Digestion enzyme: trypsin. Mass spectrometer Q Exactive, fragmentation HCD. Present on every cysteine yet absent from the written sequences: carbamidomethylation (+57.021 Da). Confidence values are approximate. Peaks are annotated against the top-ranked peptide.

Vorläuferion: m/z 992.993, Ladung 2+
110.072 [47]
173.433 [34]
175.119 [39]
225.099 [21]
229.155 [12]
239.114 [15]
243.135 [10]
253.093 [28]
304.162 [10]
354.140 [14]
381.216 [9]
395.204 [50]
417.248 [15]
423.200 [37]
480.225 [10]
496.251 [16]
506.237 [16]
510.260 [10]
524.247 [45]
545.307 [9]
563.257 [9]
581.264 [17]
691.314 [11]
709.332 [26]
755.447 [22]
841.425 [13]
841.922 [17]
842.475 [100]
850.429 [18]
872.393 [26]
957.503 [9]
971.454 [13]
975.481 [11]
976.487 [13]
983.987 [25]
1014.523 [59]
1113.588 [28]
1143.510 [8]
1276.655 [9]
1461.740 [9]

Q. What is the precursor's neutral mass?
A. 1983.971 Da, i.e. (m/z − 1.00728) × 2.

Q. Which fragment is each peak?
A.
175.119	y1
304.162	y2
417.248	y3
545.307	y4
755.447	y6
842.475	y7
957.503	y8
1014.523	y9
1113.588	y10
1276.655	y11
1461.740	y13
850.429	y15^2+
423.200	b4
524.247	b5
581.264	b6
709.332	b7
872.393	b8
971.454	b9
1143.510	b11
841.922	y15-17^2+
506.237	b5-18
563.257	b6-18
691.314	b7-18
395.204	a4
496.251	a5
983.987	p-18^2+
225.099	internal-DH-28
239.114	internal-HT
243.135	internal-LE
253.093	internal-DH
354.140	internal-DHT
110.072	immonium H

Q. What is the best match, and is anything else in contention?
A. GIDHTGQYVGDSPLQLER - secure

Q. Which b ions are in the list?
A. b4, b5, b6, b7, b8, b9 and b11.

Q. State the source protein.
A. Tubulin beta-4 chain (TUBB4, P24636), residues 29 to 46 (other genes whose proteins hold it: 1).

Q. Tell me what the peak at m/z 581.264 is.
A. That peak, m/z 581.264, is b6: the first 6 residues (GIDHTG), charge 1+.